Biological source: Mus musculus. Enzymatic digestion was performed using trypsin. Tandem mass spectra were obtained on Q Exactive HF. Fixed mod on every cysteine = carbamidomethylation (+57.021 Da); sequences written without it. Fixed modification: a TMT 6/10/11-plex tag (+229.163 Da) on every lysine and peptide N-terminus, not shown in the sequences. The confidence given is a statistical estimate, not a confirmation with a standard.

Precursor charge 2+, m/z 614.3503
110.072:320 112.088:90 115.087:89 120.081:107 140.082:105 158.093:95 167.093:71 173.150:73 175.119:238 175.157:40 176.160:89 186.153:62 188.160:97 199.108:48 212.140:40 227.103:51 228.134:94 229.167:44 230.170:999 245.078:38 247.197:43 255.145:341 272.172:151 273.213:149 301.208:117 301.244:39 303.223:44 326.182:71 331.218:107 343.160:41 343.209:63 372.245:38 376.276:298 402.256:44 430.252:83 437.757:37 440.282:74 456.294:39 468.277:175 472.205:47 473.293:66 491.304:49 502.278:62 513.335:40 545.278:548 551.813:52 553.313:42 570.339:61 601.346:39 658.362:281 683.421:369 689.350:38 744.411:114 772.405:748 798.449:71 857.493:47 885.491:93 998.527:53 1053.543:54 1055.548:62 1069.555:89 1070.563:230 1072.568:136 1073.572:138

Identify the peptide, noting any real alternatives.
AEDLNIAPR
Confidence: 99%

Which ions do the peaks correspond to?
175.119  y_1
272.172  y_2
343.209  y_3
456.294  y_4
570.339  y_5
683.421  y_6
798.449  y_7
301.208  b_1
430.252  b_2
545.278  b_3
658.362  b_4
772.405  b_5
885.491  b_6
158.093  y_1-NH3
255.145  y_2-NH3
326.182  y_3-NH3
553.313  y_5-NH3
273.213  a_1
402.256  a_2
744.411  a_5
857.493  a_6
228.134  int(LN)
245.078  int(ED)
343.160  int(DLN)
472.205  int(EDLN)
112.088  Imm-R-NH3
230.170  intact tag